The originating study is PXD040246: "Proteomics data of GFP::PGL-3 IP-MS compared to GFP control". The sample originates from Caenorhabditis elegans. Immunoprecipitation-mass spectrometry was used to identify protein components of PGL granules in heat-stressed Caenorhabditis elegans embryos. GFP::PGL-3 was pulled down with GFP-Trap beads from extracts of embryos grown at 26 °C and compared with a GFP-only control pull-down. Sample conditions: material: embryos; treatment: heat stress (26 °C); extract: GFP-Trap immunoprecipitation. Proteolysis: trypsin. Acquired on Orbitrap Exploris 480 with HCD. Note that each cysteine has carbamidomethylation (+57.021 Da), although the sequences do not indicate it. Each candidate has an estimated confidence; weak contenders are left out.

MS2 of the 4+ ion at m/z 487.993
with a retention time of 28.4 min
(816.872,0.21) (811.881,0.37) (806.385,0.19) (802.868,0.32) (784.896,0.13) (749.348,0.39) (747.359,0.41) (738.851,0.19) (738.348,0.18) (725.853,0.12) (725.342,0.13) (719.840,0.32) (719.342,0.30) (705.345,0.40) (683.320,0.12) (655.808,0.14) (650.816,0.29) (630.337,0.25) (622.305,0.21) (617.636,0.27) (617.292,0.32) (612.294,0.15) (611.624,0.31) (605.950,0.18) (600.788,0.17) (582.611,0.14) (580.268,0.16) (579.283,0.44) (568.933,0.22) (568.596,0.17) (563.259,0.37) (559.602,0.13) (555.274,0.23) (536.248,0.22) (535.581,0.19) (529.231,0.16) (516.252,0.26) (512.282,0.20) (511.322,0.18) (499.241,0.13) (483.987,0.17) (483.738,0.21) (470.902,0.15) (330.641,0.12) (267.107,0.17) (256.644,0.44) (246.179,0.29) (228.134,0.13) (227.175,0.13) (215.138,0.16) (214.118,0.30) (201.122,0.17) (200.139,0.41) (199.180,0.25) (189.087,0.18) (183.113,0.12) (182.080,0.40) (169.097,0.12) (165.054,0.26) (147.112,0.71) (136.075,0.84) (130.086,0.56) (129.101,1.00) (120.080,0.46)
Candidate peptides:
1. VNLEGHVLTIEGHHEVK and a calcium ion in place of two protons (+37.947 Da), position not fixed by the fragments (90%)
Taxon: Caenorhabditis elegans
Peak labels: y1-H2O 129.101, y1-NH3 130.086, y1 147.112, b2 214.118, y2 246.179, y4²⁺ 256.644, p-NH3⁴⁺ 483.738, p-NH3⁴⁺+i 483.987, y4 512.282, b15³⁺ 568.596, b15³⁺+i 568.933, y15³⁺ 579.283, y10²⁺ 600.788, y16³⁺ 617.292, b11²⁺ 622.305, b12²⁺ 650.816, b13²⁺ 719.342, b13²⁺+i 719.840, y13-H2O²⁺ 738.348, y13-NH3²⁺ 738.851, y13²⁺ 747.359, y14-H2O²⁺ 802.868, y14²⁺ 811.881